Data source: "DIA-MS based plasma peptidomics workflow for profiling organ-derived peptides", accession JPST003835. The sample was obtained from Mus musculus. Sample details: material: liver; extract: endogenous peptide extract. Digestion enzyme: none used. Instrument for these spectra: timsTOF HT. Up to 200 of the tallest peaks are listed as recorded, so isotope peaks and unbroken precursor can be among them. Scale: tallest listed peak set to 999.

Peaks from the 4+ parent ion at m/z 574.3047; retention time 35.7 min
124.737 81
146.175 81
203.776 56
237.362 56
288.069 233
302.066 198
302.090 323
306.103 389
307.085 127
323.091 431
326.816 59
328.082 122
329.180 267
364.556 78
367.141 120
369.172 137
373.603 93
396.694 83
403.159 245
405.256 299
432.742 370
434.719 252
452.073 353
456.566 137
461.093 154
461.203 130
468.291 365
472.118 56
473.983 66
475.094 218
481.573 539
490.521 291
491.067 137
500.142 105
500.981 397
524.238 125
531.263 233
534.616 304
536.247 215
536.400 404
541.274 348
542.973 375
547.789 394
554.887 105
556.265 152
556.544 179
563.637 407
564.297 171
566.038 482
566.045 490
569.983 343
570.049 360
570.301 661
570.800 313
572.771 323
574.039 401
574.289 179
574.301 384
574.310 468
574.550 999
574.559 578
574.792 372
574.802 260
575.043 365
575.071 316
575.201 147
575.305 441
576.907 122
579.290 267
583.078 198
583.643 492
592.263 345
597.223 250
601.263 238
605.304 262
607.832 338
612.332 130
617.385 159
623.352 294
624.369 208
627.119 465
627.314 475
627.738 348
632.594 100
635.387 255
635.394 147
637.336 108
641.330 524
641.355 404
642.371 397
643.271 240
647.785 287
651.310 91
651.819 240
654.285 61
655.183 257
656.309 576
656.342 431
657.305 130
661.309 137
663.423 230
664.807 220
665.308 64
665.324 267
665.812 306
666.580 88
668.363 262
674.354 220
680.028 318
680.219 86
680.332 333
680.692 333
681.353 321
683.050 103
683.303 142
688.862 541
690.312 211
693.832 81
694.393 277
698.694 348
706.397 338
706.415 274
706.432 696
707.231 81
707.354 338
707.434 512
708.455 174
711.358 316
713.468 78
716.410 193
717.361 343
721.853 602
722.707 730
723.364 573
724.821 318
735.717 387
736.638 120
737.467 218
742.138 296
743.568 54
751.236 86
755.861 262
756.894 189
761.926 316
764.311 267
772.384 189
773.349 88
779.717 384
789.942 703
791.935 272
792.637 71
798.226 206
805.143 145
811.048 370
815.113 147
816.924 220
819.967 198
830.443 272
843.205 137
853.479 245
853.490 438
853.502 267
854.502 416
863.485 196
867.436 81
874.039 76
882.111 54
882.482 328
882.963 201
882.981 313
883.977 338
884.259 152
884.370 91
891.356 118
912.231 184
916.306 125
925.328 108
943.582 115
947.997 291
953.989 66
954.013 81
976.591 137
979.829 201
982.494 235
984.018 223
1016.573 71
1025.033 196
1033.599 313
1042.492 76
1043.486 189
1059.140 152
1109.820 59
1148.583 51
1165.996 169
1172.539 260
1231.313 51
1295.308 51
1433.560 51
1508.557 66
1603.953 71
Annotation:
m/z 635.387: y5
m/z 706.432: y6
m/z 853.490: y7
m/z 789.942: y13 2+
m/z 882.482: y15 2+
m/z 947.997: y16 2+
m/z 722.707: y19 3+
m/z 329.180: b3
m/z 531.263: b5
m/z 664.807: b12 2+
m/z 735.717: b19 3+
m/z 656.309: b12-NH3 2+
m/z 570.049: parent-NH3 4+
m/z 570.301: parent-NH3 4+ M+1
m/z 665.308: b12 2+ M+1
m/z 707.434: y6 M+1
m/z 882.981: y15 2+ M+1
Best match: KEAAMGQGFDRHLFALRYLA (99%)
PTMs: none
Calculated monoisotopic mass: 2293.1790 Da
Intensity explained: 14%
Backbone bonds with an ion: 10 of 19
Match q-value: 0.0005
From protein: Carnitine O-palmitoyltransferase 2, mitochondrial (Cpt2, P52825)
Location: 544-563
Residues whose order the peaks leave open: E2-A3, G6-Q7, G8-H12, L16-L19